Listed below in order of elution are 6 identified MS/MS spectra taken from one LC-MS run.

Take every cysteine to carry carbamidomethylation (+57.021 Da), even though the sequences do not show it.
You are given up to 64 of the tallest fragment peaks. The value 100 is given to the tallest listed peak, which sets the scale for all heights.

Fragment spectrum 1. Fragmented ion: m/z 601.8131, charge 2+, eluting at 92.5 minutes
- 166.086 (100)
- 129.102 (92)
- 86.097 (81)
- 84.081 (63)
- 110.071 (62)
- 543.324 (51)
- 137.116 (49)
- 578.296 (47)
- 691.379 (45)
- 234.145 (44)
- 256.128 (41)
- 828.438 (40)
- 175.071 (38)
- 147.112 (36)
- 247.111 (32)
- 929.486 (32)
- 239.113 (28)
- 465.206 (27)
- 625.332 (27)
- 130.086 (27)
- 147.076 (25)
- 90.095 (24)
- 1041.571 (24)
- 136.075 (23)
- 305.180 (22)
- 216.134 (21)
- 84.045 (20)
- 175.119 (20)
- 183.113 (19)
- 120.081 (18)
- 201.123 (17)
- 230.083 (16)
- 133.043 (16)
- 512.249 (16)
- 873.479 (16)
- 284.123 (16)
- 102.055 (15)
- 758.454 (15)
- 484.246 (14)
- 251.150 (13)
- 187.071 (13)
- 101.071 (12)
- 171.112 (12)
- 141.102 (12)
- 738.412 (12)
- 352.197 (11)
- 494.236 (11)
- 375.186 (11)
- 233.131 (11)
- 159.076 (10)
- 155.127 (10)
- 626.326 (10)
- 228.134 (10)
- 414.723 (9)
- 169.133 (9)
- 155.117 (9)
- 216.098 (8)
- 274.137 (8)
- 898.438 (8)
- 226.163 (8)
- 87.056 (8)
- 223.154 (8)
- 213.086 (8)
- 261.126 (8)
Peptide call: SSVTHLLCASK (prob. 99%)
Elemental formula: C50H87N15O17S
Calculated monoisotopic mass: 1201.6125 Da
Peaks accounted for:
ion	m/z
y1+	147.112
y2+	234.145
y3+	305.180
y4+	465.206
y5+	578.296
y6+	691.379
y7+	828.438
y7++	414.723
y8+	929.486
b2+	175.071
b3+	274.137
b4+	375.186
b5+	512.249
b6+	625.332
b7+	738.412
b8+	898.438
y1-H2O+	129.102
y1-NH3+	130.086
y2-H2O+	216.134
b3-H2O+	256.128
b5-H2O+	494.236
a2+	147.076
a5+	484.246
int. AS	159.076
int. VT-H2O	183.113
int. VT	201.123
int. HL-CO	223.154
int. TH	239.113
int. HL	251.150
int. THL	352.197
imm. K-NH3	84.081
imm. L/I	86.097
imm. H	110.071
imm. C(cam)	133.043

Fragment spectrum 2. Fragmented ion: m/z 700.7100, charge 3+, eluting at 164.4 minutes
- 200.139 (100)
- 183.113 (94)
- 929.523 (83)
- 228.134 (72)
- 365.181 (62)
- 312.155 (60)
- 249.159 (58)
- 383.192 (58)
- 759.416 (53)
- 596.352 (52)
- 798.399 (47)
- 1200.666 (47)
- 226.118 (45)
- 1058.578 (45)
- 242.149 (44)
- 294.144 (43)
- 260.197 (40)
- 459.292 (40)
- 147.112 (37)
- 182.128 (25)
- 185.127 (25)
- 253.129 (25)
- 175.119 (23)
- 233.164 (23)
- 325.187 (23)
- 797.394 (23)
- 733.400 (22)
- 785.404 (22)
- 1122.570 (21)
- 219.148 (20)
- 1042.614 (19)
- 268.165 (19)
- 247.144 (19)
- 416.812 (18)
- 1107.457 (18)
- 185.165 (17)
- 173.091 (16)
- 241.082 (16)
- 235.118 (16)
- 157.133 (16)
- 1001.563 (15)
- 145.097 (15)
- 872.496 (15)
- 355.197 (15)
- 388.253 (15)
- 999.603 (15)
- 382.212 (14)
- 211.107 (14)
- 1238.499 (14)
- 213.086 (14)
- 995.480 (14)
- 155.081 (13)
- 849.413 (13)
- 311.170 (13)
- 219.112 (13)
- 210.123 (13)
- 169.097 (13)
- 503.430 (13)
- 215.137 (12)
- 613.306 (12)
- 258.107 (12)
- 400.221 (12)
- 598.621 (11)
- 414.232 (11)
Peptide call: QVTALQEEGTLGLYHAQLK picked at isotope +1 (prob. 90%)
Elemental formula: C93H151N25O30
Calculated monoisotopic mass: 2098.1059 Da
Peaks accounted for:
ion	m/z
y1+	147.112
y2+	260.197
y3+	388.253
y4+	459.292
y5+	596.352
y6+	759.416
y7+	872.496
y8+	929.523
y9+	1042.614
y11+	1200.666
b2+	228.134
b4+	400.221
y14-NH3++	785.404
b2-H2O+	210.123
b2-NH3+	211.107
b3-H2O+	311.170
b3-NH3+	312.155
b4-H2O+	382.212
b4-NH3+	383.192
a2+	200.139
int. TA-CO	145.097
int. TA-H2O	155.081
int. AL-CO	157.133
int. TA	173.091
int. AL	185.127
int. TL	215.137
int. LQ	242.149
int. QE	258.107
int. TALQ	414.232

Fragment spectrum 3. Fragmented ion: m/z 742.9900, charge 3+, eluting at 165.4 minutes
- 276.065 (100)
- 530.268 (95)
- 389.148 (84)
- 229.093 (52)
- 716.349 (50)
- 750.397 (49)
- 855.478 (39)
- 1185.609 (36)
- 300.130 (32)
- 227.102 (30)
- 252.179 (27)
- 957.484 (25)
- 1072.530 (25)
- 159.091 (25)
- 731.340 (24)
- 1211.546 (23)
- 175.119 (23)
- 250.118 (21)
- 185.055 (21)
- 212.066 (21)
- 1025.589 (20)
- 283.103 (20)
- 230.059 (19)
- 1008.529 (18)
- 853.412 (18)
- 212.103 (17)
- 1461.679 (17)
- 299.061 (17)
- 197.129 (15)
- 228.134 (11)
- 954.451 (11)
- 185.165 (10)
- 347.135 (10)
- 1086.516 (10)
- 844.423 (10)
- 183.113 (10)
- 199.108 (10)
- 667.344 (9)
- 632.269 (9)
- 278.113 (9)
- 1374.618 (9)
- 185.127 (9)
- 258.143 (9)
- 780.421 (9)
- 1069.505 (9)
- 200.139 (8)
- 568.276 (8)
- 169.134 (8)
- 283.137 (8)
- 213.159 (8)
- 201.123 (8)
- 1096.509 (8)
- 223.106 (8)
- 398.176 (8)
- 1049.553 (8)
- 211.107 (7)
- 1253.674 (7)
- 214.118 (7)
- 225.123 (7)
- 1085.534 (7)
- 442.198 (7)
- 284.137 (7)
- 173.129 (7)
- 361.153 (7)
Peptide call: CDLVN[+0.9840]YSYGEATHWPNSGR (prob. 85%); else CDLVNYSYGEATHWPNSGR picked at isotope +1 (prob. 10%)
A deamidated peptide is hard to tell from a heavier isotope of the unmodified one.
Elemental formula: C96H135N27O33S
Calculated monoisotopic mass: 2225.9436 Da
Peaks accounted for (best match):
ion	m/z
y1+	175.119
y5+	530.268
y6+	716.349
y7+	853.412
y8+	954.451
y11+	1211.546
y12+	1374.618
y13++	731.340
b2+	276.065
b3+	389.148
a3+	361.153
imm. W	159.091

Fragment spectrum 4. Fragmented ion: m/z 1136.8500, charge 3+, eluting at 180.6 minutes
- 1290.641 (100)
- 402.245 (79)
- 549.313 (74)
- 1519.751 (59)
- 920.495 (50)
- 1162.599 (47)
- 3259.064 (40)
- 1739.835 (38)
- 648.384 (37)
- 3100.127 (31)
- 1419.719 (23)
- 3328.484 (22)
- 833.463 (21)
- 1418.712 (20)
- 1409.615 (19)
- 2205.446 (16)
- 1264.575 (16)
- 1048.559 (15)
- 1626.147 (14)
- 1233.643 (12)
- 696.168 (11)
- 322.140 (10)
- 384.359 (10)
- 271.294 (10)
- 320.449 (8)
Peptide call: LGTDKCDNSSMSLQMGYTQGANQSGQVFGLGR picked at isotope +1 (prob. 85%)
Elemental formula: C139H223N43O51S3
Calculated monoisotopic mass: 3406.5340 Da
Peaks accounted for:
ion	m/z
y4+	402.245
y5+	549.313
y6+	648.384
y8+	833.463
y9+	920.495
y10+	1048.559
y11+	1162.599
y12+	1233.643
y13+	1290.641
y14+	1418.712
y15+	1519.751
y17+	1739.835
b13+	1409.615
int. GYT	322.140
y14+ iso1	1419.719

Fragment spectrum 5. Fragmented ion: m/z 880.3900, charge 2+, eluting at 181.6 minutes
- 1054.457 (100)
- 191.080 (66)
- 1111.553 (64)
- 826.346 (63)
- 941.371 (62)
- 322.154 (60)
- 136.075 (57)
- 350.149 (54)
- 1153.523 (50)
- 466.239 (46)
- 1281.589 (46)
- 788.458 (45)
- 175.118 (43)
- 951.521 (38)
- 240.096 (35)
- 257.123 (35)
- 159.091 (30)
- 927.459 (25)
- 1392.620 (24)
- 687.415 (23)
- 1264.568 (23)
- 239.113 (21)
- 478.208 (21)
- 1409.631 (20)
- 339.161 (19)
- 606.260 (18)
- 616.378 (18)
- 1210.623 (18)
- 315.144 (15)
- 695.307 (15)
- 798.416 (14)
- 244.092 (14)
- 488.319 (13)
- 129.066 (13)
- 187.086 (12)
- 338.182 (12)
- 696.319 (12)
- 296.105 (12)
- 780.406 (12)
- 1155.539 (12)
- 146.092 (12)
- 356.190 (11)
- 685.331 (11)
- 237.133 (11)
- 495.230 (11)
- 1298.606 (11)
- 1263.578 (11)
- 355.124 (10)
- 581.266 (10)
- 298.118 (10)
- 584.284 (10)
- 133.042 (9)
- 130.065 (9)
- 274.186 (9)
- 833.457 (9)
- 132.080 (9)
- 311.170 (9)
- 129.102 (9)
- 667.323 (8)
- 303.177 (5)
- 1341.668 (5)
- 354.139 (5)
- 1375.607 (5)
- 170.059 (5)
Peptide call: YWQQVIDMNDYQR picked at isotope +1 (prob. 90%)
Elemental formula: C78H111N21O24S
Calculated monoisotopic mass: 1757.7832 Da
Peaks accounted for:
ion	m/z
y1+	175.118
y2+	303.177
y3+	466.239
y4+	581.266
y5+	695.307
y6+	826.346
y7+	941.371
y8+	1054.457
y9+	1153.523
y10+	1281.589
y11+	1409.631
b2+	350.149
b3+	478.208
b4+	606.260
y10-H2O+	1263.578
y10-NH3+	1264.568
y11-NH3+	1392.620
y11-H2O++	696.319
a2+	322.154
int. QQ	257.123
int. WQ	315.144
int. QQV	356.190
imm. Y	136.075
imm. W	159.091

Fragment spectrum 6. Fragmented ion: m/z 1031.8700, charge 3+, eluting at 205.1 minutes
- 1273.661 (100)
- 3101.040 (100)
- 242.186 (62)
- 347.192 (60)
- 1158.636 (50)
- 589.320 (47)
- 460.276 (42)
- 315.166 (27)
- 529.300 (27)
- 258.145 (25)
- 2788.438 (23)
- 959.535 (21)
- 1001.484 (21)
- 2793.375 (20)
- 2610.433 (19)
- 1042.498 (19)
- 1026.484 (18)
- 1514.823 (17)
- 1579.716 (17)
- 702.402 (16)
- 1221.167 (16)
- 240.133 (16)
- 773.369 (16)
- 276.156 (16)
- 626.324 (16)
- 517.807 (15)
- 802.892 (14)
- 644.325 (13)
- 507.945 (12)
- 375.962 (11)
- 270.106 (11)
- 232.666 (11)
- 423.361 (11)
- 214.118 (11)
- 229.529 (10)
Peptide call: LKGTEDELDKYSEALKDAQEKLELAEK (prob. 99%)
Elemental formula: C134H221N33O50
Calculated monoisotopic mass: 3092.5765 Da
Peaks accounted for:
ion	m/z
y2+	276.156
y3+	347.192
y4+	460.276
y5+	589.320
y6+	702.402
y8+	959.535
y10+	1158.636
y11+	1273.661
b2+	242.186
b5+	529.300
b6+	644.325
b7+	773.369
b9+	1001.484
y2-H2O+	258.145
int. KDA	315.166

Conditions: Organism(s): Homo sapiens. Sample conditions: material: eutopic endometrial stromal cells; method: SILAC spike-in standard, Q Exactive LC-MS/MS. The proteins were cleaved with trypsin. How were the ions fragmented? By HCD.